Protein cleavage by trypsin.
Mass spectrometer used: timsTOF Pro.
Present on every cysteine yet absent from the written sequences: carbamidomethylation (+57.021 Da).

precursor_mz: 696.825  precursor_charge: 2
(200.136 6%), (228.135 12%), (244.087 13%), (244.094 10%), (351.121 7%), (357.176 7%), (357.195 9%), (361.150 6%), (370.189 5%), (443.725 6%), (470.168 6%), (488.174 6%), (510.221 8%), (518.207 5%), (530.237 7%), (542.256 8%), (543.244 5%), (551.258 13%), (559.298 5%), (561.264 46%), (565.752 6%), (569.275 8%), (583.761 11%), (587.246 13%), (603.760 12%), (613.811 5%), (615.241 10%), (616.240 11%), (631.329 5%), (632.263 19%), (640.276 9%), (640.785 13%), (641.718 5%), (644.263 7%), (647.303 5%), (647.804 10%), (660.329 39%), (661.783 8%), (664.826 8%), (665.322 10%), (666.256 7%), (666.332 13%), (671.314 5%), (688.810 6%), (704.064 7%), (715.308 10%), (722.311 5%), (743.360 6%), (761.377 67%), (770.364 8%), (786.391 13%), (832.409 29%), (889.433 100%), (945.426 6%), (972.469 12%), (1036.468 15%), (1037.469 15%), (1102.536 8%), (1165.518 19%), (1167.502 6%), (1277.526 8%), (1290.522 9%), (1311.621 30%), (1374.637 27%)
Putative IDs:
#1 LNEM(+15.99)GATVEEQR	confident
Monoisotopic mass: 1391.6351 Da | Matched intensity: 55% | Backbone bonds with an ion: 8 of 11
Identified fragments: 889.433 [y8+]; 761.377 [y6+]; 561.264 [y4+]; 660.329 [y5+]; 832.409 [y7+]; 1165.518 [y10+]; 632.263 [b6+]; 1037.469 [y9+ isotope]; 1036.468 [y9+]; 228.135 [b2+]; 972.469 [y9-CH4SO+]; 615.241 [b6-NH3+]; 665.322 [precursor-CH4SO++ isotope]; 715.308 [b7-H2O+]; 244.094 [internal NE]; 640.276 [y11++]; 510.221 [y9-NH3++]; 664.826 [precursor-CH4SO++]; 357.176 [b3+]; 743.360 [y6-H2O+]; 200.136 [a2+]; 543.244 [y4-H2O+]